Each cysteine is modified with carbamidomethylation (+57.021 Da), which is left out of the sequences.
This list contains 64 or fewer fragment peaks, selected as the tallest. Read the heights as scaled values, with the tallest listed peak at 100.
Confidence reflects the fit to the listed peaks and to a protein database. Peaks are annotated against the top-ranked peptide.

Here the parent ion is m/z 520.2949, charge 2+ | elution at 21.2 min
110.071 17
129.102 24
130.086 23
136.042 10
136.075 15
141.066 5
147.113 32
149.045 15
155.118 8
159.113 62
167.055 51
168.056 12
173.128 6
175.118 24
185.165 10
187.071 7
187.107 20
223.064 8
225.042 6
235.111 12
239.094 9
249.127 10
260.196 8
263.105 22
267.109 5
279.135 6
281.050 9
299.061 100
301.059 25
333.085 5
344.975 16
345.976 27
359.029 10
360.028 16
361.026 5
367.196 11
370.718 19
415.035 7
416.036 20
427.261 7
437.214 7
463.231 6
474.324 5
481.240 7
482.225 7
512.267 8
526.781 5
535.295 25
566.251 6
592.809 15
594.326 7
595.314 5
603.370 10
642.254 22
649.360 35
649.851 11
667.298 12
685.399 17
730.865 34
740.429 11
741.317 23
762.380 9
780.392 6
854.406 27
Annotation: [(147.113, "y1+"), (260.196, "y2+"), (474.324, "y4+"), (603.370, "y5+"), (740.429, "y6+"), (370.718, "y6++"), (427.261, "y7++"), (187.071, "b2+"), (437.214, "b4+"), (566.251, "b5+"), (667.298, "b6+"), (780.392, "b7+"), (129.102, "y1-H2O+"), (130.086, "y1-NH3+"), (762.380, "b7-H2O+"), (110.071, "imm. H")]
Likeliest peptide: ADIHETIIK - 0.99
Modified residues: none
Molecular formula: C46H78N12O15
Calculated monoisotopic mass: 1038.5710 Da
Matched intensity: 20%
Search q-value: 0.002
Specificity: one end was not made by the enzyme
Order not fixed by the main ion series: A1-D2

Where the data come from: Peptides were generated by digestion with trypsin. The instrument in this experiment was Q Exactive; ions were fragmented by HCD.